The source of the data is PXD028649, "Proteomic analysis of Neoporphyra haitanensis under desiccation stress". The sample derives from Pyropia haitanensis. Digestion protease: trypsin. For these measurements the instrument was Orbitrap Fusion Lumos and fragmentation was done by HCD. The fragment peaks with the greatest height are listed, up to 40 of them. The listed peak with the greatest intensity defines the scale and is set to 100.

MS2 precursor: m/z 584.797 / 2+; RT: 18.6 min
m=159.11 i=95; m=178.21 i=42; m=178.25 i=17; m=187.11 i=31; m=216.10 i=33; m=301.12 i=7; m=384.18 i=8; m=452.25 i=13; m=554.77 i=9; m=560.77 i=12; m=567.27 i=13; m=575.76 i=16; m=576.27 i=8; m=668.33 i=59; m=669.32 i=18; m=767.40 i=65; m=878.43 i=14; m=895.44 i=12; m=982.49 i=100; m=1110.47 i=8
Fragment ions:
- 159.11: a(2)
- 187.11: b(2)
- 216.10: internal-SQ
- 384.18: b(4)-18
- 452.25: y(4)
- 567.27: y(5)
- 576.27: parent-17^2
- 668.33: y(6)
- 767.40: y(7)
- 878.43: y(8)-17
- 895.44: y(8)
- 982.49: y(9)
Candidate: SVSQVTDASFK - 99%
Mods: none
Formula: C50H81N13O19
Explained intensity: 78%
Bonds covered: 6 of 10
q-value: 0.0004